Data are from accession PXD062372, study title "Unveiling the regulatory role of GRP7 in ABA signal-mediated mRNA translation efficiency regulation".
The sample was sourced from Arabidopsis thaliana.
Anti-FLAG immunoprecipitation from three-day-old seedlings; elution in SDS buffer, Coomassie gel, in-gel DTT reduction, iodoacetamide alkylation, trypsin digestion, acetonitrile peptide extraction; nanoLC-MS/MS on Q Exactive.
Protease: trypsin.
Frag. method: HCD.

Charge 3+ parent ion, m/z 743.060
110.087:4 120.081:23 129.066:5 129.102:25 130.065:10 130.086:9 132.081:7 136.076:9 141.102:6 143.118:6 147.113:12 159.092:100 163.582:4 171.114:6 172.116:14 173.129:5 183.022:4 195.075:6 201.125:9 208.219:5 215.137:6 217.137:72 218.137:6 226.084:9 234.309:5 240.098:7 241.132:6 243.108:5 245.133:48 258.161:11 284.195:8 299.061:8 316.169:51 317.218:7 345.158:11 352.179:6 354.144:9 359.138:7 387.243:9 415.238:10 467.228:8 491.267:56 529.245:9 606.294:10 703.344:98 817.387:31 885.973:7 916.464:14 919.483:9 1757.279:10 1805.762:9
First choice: MLAVLEQNILWVNPDC[Propionamide]GLK (prob. 90%)
Modified residues: propionamide on C16; Calculated monoisotopic mass: 2226.1541 Da; Matched intensity: 71%; Neutral mass: 2226.158 Da; Residues whose order the peaks leave open: M1-L2, L5-W11, G17-L18
Peak annotations: y1 (147.11); y3 (317.22); y4 (491.27); y5 (606.29); y6 (703.34); y6(2+) (352.18); y7 (817.39); y8 (916.46); b2 (245.13); b3 (316.17); b4 (415.24); y1-H2O (129.10); y1-NH3 (130.09); a2 (217.14); a4 (387.24); internal-AV-CO (143.12); internal-AV (171.11); internal-QN (243.11); internal-LAV (284.20); internal-C[Propionamide]GL (345.16); imm(W) (159.09)